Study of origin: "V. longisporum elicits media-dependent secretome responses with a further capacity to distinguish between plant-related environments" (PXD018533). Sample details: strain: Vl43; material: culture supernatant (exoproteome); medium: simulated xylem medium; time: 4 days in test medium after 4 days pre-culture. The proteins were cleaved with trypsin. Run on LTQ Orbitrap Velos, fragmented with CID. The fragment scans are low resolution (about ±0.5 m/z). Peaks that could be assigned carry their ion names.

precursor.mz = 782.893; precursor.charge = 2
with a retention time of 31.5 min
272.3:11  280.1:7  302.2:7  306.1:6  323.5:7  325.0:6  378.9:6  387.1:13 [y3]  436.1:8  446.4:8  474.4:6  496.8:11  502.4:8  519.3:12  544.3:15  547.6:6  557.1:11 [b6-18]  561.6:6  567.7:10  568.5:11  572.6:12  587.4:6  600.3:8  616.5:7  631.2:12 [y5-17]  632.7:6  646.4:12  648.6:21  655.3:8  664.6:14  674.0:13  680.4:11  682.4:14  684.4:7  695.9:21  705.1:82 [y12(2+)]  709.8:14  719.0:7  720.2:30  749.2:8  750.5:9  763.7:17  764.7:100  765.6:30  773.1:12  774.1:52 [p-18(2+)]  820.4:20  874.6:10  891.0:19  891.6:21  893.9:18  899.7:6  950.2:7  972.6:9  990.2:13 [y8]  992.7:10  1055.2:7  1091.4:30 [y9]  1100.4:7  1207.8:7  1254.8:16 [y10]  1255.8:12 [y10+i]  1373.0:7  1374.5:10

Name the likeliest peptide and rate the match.
VGPGYTVQDSC[+71.0371]IVR (good, 85%)

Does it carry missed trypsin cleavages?
Missed sites: 0.

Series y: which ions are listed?
y3, y8, y9, y10 and y12.

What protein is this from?
Tyrosinase copper-binding domain-containing protein (BN1723_012874, A0A0G4LMV7), residues 165 to 178 (shared; other genes: 3).

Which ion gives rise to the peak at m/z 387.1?
The peak at m/z 387.1 belongs to y3, i.e. the last 3 residues (IVR), charge 1+.